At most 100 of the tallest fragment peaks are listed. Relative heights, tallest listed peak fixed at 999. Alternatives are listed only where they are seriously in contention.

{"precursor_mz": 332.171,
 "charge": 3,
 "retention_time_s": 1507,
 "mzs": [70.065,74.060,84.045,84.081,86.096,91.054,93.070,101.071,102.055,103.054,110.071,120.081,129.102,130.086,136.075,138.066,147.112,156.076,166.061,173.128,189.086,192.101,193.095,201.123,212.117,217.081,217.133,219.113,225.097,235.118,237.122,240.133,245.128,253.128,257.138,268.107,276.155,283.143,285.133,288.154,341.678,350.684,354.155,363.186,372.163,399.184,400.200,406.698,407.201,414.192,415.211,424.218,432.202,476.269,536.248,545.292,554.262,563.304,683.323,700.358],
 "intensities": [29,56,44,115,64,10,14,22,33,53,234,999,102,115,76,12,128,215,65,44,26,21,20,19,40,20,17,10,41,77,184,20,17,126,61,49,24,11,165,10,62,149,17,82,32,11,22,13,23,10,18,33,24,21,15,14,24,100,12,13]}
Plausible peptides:
1. FFHSLSEK	99%
Molecular formula: C47H67N11O13; Intensity explained: 70%; Bond coverage: 7 of 7; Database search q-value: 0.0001; From protein: Thioredoxin (TXN, P10599); Position in protein: 41-48; Observed mass: 993.491 Da
Peak annotations: 147.112 (y1) | 74.060 (y1^2) | 276.155 (y2) | 363.186 (y3) | 476.269 (y4) | 563.304 (y5) | 700.358 (y6) | 350.684 (y6^2) | 424.218 (y7^2) | 432.202 (b3) | 129.102 (y1-18) | 130.086 (y1-17) | 545.292 (y5-18) | 341.678 (y6-18^2) | 415.211 (y7-18^2) | 414.192 (b3-18) | 173.128 (int SL-28) | 189.086 (int SE-28) | 201.123 (int SL) | 217.081 (int SE) | 225.097 (int HS) | 257.138 (int FH-28) | 285.133 (int FH) | 288.154 (int SLS) | 354.155 (int FHS-18) | 372.163 (int FHS) | 84.045 (E-18 immonium) | 84.081 (K-17 immonium) | 86.096 (L/I immonium) | 102.055 (E immonium) | 110.071 (H immonium) | 120.081 (F immonium)

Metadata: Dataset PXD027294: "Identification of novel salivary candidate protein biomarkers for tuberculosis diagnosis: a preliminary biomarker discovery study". The biological material was derived from Homo sapiens. Experimental condition: material: saliva. The proteins were cleaved with trypsin. The measurements used Q Exactive as the mass spectrometer and HCD for fragmentation.